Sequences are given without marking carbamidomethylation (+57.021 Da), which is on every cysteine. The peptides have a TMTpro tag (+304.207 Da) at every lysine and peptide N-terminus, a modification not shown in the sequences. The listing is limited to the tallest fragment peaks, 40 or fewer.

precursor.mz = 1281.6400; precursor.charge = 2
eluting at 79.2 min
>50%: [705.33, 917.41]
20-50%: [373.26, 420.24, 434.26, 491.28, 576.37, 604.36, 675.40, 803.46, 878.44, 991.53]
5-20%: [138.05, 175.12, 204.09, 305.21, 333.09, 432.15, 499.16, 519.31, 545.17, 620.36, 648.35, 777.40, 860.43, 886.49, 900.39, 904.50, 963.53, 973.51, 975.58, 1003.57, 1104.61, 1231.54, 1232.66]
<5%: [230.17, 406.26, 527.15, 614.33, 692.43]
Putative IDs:
1. DVEETLLQVAQDPDCGDVVR | 99%
Mods: only the fixed ones
Chemical formula: C101[13C]7H177N27[15N]2O40S
Error: +2.0 ppm
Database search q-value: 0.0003
Measured neutral mass: 2561.265 Da
Residues the ladder does not order: A10-D12, P13-D14, C15-D17
Assigned peaks: y1 at 175.12, y3 at 373.26, y6 at 705.33, y8 at 917.41, y11 at 1231.54, b1 at 420.24, b2 at 519.31, b3 at 648.35, b4 at 777.40, b5 at 878.44, b6 at 991.53, b7 at 1104.61, b8 at 1232.66, y8-NH3 at 900.39, b5-H2O at 860.43, b6-H2O at 973.51, a3 at 620.36, a6 at 963.53, internal DCG at 333.09, internal CGDV at 432.15, internal PDCGD at 545.17, tag ion at 305.21

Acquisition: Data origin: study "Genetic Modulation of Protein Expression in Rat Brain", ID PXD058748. Species sampled: Rattus norvegicus. The sample: material: whole brain. Enzymatic digestion was performed using trypsin. The peptide ions were fragmented by HCD; the mass spectrometer was Orbitrap Fusion.